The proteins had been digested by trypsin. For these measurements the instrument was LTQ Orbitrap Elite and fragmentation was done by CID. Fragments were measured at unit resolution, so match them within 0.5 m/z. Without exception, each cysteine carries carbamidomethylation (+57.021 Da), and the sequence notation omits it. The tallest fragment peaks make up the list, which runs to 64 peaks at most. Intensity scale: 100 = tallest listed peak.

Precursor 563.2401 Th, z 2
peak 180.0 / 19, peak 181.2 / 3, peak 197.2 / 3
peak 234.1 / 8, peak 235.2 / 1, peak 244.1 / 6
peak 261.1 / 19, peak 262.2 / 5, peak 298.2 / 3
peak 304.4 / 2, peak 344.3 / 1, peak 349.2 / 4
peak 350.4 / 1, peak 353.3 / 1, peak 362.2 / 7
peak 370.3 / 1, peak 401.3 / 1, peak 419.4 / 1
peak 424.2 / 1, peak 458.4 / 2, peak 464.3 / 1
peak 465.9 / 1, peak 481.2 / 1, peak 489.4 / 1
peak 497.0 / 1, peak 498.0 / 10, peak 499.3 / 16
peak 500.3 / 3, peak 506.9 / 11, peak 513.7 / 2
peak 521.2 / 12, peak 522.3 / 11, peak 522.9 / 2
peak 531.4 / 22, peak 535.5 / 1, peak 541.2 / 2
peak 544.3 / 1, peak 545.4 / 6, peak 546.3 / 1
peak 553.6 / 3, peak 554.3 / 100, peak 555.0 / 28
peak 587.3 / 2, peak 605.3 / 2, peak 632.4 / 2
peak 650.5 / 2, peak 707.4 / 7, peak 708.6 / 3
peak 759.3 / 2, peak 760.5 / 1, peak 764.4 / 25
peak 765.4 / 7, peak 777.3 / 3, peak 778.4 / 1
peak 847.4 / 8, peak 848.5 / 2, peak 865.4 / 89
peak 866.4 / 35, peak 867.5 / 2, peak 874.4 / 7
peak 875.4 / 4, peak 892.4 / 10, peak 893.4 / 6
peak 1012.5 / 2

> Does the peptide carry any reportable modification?
Yes, this peptide carries oxidation on M2.

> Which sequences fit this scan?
{"LM(ox)TGGEGDDSK": "very high, 99%"}

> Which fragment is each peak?
- p-H2O 2+, 554.3
- y9, 865.4
- y9 isotope, 866.4
- p-NH3 2+, 555.0
- y8, 764.4
- b2, 261.1
- y5, 521.2
- y10 2+, 506.9
- y10-H2O 2+, 498.0
- b9, 892.4
- y2, 234.1
- y9-H2O, 847.4
- y7, 707.4
- b3, 362.2
- b9-H2O, 874.4
- y8 isotope, 765.4
- b9 isotope, 893.4
- b2-NH3, 244.1
- y3, 349.2
- b9-H2O isotope, 875.4
- y7 isotope, 708.6
- b8, 777.3
- y9-H2O isotope, 848.5
- b8-H2O, 759.3
- b6, 605.3
- b8 isotope, 778.4
- b8-H2O isotope, 760.5

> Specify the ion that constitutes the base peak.
The ion at m/z 554.3 is p-H2O 2+, corresponding to the whole peptide after loss of water.

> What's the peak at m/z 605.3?
m/z 605.3 represents b6, namely the first 6 residues (LMTGGE), charge 1+.

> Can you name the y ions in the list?
y2, y3, y5, y7, y8, y9 and y10.